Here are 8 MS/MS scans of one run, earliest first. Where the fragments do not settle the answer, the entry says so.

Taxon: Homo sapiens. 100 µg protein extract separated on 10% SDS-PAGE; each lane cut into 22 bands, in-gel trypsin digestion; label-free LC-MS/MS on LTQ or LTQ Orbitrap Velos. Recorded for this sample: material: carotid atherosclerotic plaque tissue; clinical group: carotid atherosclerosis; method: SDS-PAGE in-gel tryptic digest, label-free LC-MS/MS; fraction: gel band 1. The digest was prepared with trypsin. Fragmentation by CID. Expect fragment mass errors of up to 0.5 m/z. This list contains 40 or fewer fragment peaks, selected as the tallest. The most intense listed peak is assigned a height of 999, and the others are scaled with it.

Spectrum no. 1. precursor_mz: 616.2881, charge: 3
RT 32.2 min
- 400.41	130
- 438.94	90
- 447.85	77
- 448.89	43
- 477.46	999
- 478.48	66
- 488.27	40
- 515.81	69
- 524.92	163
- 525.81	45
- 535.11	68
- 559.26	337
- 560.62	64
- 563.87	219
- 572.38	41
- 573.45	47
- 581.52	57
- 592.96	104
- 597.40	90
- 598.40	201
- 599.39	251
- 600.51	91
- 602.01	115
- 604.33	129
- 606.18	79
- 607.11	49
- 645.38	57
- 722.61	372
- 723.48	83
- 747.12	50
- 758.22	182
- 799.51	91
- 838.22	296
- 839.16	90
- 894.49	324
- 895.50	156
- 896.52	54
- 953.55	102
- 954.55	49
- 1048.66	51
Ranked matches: unknown
Precursor neutral mass: 1845.842 Da

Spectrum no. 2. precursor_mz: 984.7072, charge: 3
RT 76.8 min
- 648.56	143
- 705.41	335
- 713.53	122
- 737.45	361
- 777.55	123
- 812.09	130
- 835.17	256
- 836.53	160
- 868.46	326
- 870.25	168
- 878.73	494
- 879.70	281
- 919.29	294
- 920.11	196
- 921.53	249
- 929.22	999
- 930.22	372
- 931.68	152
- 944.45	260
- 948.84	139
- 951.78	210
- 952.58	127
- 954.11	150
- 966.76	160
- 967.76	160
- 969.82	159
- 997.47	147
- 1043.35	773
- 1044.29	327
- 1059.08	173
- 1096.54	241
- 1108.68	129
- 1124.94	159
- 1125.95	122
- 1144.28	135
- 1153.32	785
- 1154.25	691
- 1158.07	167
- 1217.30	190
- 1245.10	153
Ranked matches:
* C[Pyro-carbamidomethyl]SC[Carbamidomethyl]EQGYEVTSDEKGC[Carbamidomethyl]QDVDEC[Carbamidomethyl]ASR, probability 70%
Precursor neutral mass: 2951.100 Da
Matched peaks:
- 648.56	143 (unknown)
- 705.41	335 (b6)
- 713.53	122 (unknown)
- 737.45	361 (y6)
- 777.55	123 (y13^2+)
- 812.09	130 (y21^3+)
- 835.17	256 (y14^2+)
- 836.53	160 (y7)
- 868.46	326 (b7)
- 870.25	168 (unknown)
- 878.73	494 (y15^2+)
- 879.70	281 (unknown)
- 919.29	294 (unknown)
- 920.11	196 (unknown)
- 921.53	249 (unknown)
- 929.22	999 (y16^2+)
- 930.22	372 (unknown)
- 931.68	152 (unknown)
- 944.45	260 (unknown)
- 948.84	139 (unknown)
- 951.78	210 (unknown)
- 952.58	127 (unknown)
- 954.11	150 (unknown)
- 966.76	160 (unknown)
- 967.76	160 (unknown)
- 969.82	159 (unknown)
- 997.47	147 (b8)
- 1043.35	773 (y18^2+)
- 1044.29	327 (unknown)
- 1059.08	173 (b18^2+)
- 1096.54	241 (b9)
- 1108.68	129 (b19^2+)
- 1124.94	159 (y19^2+)
- 1125.95	122 (unknown)
- 1144.28	135 (y20-H2O^2+)
- 1153.32	785 (y20^2+)
- 1154.25	691 (unknown)
- 1158.07	167 (unknown)
- 1217.30	190 (y21^2+)
- 1245.10	153 (unknown)

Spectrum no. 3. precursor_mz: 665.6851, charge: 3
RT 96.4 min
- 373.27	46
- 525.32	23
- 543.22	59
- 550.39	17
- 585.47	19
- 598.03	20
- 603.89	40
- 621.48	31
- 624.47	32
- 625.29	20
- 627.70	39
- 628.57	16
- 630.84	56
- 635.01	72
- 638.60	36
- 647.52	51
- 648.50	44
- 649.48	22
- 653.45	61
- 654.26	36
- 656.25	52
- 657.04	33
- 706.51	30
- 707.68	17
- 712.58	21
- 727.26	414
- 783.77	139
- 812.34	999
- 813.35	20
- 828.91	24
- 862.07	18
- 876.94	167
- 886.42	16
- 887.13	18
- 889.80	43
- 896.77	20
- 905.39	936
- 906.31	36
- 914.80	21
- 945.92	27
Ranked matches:
* DAGEGLLAVQITDPE[Carbamidomethyl]GKPK, probability 45%
* DAGEGLLAVQITD[Carbamidomethyl]PEGKPK, probability 15%
* DAGEGLLAVQITDPEGK[Carbamidomethyl]PK, probability 10%
The site of the modification is ambiguous.
Precursor neutral mass: 1994.033 Da
Matched peaks (best match):
- 373.27	46 (b4)
- 525.32	23 (unknown)
- 543.22	59 (b6)
- 550.39	17 (unknown)
- 585.47	19 (unknown)
- 598.03	20 (unknown)
- 603.89	40 (unknown)
- 621.48	31 (unknown)
- 624.47	32 (unknown)
- 625.29	20 (unknown)
- 627.70	39 (unknown)
- 628.57	16 (unknown)
- 630.84	56 (unknown)
- 635.01	72 (y11^2+)
- 638.60	36 (unknown)
- 647.52	51 (unknown)
- 648.50	44 (unknown)
- 649.48	22 (unknown)
- 653.45	61 (unknown)
- 654.26	36 (unknown)
- 656.25	52 (b7)
- 657.04	33 (unknown)
- 706.51	30 (unknown)
- 707.68	17 (unknown)
- 712.58	21 (unknown)
- 727.26	414 (b8 or y13^2+)
- 783.77	139 (b15^2+ or y14^2+)
- 812.34	999 (b16^2+ or y15^2+)
- 813.35	20 (unknown)
- 828.91	24 (unknown)
- 862.07	18 (unknown)
- 876.94	167 (y16^2+ or b17^2+)
- 886.42	16 (unknown)
- 887.13	18 (unknown)
- 889.80	43 (unknown)
- 896.77	20 (unknown)
- 905.39	936 (y17^2+)
- 906.31	36 (unknown)
- 914.80	21 (unknown)
- 945.92	27 (unknown)

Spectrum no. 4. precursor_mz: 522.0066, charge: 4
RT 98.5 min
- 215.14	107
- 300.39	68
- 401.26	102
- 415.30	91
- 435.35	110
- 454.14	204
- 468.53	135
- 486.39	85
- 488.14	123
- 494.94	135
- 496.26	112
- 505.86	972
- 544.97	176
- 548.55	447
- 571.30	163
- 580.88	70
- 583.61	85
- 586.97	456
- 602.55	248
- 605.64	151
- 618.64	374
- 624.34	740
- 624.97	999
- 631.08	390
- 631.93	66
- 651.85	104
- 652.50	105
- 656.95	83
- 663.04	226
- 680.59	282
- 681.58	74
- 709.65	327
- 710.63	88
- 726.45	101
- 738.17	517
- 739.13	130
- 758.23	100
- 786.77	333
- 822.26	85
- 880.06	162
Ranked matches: unknown
Precursor neutral mass: 2083.997 Da

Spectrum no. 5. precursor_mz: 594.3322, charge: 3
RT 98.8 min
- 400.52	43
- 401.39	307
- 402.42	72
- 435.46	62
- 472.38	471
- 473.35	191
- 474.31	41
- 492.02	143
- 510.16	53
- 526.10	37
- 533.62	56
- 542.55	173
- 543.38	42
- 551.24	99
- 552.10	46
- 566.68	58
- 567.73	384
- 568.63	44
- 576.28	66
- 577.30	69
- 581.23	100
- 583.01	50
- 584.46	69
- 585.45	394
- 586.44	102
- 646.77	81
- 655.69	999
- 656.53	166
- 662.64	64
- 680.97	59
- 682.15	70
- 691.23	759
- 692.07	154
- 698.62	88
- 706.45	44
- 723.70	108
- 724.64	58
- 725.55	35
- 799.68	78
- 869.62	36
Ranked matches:
* KQSEPLE[Carbamidomethyl]ITLLAPER, probability 60%
* KQSE[Carbamidomethyl]PLEITLLAPER, probability 10%
The site of the modification is ambiguous.
Precursor neutral mass: 1779.975 Da
Matched peaks (best match):
- 400.52	43 (y7^2+)
- 401.39	307 (y3)
- 402.42	72 (y3 isotope)
- 435.46	62 (b7^2+)
- 472.38	471 (y4)
- 473.35	191 (unknown)
- 474.31	41 (unknown)
- 492.02	143 (b8^2+)
- 510.16	53 (unknown)
- 526.10	37 (unknown)
- 533.62	56 (unknown)
- 542.55	173 (b9^2+)
- 543.38	42 (unknown)
- 551.24	99 (unknown)
- 552.10	46 (unknown)
- 566.68	58 (unknown)
- 567.73	384 (unknown)
- 568.63	44 (unknown)
- 576.28	66 (unknown)
- 577.30	69 (unknown)
- 581.23	100 (unknown)
- 583.01	50 (unknown)
- 584.46	69 (unknown)
- 585.45	394 (y5)
- 586.44	102 (y5 isotope)
- 646.77	81 (unknown)
- 655.69	999 (b11^2+)
- 656.53	166 (unknown)
- 662.64	64 (unknown)
- 680.97	59 (unknown)
- 682.15	70 (unknown)
- 691.23	759 (b12^2+)
- 692.07	154 (unknown)
- 698.62	88 (y6)
- 706.45	44 (unknown)
- 723.70	108 (unknown)
- 724.64	58 (unknown)
- 725.55	35 (unknown)
- 799.68	78 (y7)
- 869.62	36 (b7)

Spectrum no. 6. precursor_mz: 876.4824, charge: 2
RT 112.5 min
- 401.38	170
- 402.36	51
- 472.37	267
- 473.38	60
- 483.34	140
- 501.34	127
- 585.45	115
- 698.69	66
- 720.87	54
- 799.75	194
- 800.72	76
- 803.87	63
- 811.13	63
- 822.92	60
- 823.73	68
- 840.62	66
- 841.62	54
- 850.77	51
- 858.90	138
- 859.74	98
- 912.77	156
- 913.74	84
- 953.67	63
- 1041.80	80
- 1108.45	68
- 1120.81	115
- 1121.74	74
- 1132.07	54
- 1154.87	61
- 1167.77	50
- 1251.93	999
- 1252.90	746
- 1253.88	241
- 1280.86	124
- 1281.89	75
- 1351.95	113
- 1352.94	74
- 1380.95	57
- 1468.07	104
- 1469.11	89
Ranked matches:
* [Formyl]-KQSEPLEITLLAPER, probability 85%
Molecular formula: C77H130N20O26
Precursor mass error: +2.1 ppm
Share of listed intensity explained: 77%
Protein match: Tenascin (TNC, P24821)
Precursor neutral mass: 1750.950 Da
Stretches of unproven order: K1-Q2, P13-R15
Matched peaks:
- 401.38	170 (y3)
- 402.36	51 (y3 isotope)
- 472.37	267 (y4)
- 473.38	60 (unknown)
- 483.34	140 (b4-H2O)
- 501.34	127 (b4)
- 585.45	115 (y5)
- 698.69	66 (y6)
- 720.87	54 (unknown)
- 799.75	194 (y7)
- 800.72	76 (y7 isotope)
- 803.87	63 (unknown)
- 811.13	63 (unknown)
- 822.92	60 (unknown)
- 823.73	68 (unknown)
- 840.62	66 (b7)
- 841.62	54 (unknown)
- 850.77	51 (unknown)
- 858.90	138 (unknown)
- 859.74	98 (unknown)
- 912.77	156 (y8)
- 913.74	84 (y8 isotope)
- 953.67	63 (b8)
- 1041.80	80 (y9)
- 1108.45	68 (unknown)
- 1120.81	115 (unknown)
- 1121.74	74 (unknown)
- 1132.07	54 (unknown)
- 1154.87	61 (y10)
- 1167.77	50 (b10)
- 1251.93	999 (y11)
- 1252.90	746 (y11 isotope)
- 1253.88	241 (unknown)
- 1280.86	124 (b11)
- 1281.89	75 (b11 isotope)
- 1351.95	113 (b12)
- 1352.94	74 (b12 isotope)
- 1380.95	57 (y12)
- 1468.07	104 (y13)
- 1469.11	89 (y13 isotope)

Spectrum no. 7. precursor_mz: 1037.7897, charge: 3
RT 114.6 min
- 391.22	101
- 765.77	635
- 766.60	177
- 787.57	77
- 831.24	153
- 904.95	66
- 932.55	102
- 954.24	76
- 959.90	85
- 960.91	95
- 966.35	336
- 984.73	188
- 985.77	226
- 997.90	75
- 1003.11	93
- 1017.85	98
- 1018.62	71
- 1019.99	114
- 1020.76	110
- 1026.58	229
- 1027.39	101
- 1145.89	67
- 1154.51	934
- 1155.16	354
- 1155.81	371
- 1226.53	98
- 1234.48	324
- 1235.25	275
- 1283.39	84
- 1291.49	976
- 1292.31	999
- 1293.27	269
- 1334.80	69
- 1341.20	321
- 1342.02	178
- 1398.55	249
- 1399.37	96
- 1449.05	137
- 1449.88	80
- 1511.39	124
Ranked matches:
* TNTNVNC[Carbamidomethyl]PIEC[Carbamidomethyl]FMPLDVQ[Deamidated]ADREDSRE, probability 75%
Precursor neutral mass: 3110.347 Da
Matched peaks:
- 391.22	101 (y3)
- 765.77	635 (y13^2+)
- 766.60	177 (unknown)
- 787.57	77 (unknown)
- 831.24	153 (y14^2+ or b14-H2O^2+)
- 904.95	66 (y15^2+)
- 932.55	102 (y23^3+)
- 954.24	76 (b16^2+)
- 959.90	85 (unknown)
- 960.91	95 (unknown)
- 966.35	336 (y24^3+)
- 984.73	188 (y16^2+)
- 985.77	226 (unknown)
- 997.90	75 (unknown)
- 1003.11	93 (unknown)
- 1017.85	98 (unknown)
- 1018.62	71 (unknown)
- 1019.99	114 (unknown)
- 1020.76	110 (unknown)
- 1026.58	229 (unknown)
- 1027.39	101 (unknown)
- 1145.89	67 (unknown)
- 1154.51	934 (y19^2+)
- 1155.16	354 (unknown)
- 1155.81	371 (unknown)
- 1226.53	98 (unknown)
- 1234.48	324 (y20^2+)
- 1235.25	275 (unknown)
- 1283.39	84 (unknown)
- 1291.49	976 (y21^2+)
- 1292.31	999 (unknown)
- 1293.27	269 (unknown)
- 1334.80	69 (unknown)
- 1341.20	321 (y22^2+)
- 1342.02	178 (unknown)
- 1398.55	249 (y23^2+)
- 1399.37	96 (unknown)
- 1449.05	137 (y24^2+)
- 1449.88	80 (unknown)
- 1511.39	124 (unknown)

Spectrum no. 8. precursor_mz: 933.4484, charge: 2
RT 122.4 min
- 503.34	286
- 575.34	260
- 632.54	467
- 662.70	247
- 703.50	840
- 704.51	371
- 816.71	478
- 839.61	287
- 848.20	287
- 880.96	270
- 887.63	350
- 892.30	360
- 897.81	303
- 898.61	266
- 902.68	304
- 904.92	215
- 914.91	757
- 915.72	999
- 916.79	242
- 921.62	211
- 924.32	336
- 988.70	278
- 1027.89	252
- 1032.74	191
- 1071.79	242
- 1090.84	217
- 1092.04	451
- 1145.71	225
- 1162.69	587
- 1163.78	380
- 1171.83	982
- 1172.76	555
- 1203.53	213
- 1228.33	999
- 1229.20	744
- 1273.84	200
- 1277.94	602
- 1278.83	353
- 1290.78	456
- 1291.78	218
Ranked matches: unassigned
Precursor neutral mass: 1864.882 Da